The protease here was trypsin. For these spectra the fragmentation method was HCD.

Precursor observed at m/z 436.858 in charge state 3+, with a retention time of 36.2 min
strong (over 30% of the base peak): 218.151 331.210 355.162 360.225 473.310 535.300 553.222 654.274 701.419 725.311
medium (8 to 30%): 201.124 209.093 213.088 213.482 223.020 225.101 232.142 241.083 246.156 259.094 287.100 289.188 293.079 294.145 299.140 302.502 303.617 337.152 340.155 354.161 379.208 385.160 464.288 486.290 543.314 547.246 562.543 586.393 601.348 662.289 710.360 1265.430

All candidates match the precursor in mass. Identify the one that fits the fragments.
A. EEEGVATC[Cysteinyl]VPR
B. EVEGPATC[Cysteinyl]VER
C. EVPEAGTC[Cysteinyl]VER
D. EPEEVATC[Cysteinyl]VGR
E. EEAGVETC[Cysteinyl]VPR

Choice D, EPEEVATC[Cysteinyl]VGR.

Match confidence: 0.90
Assignments: {"b2-H2O": 209.093, "y2": 232.142, "y3": 331.210, "y4": 553.222, "y5": 654.274, "y6": 725.311}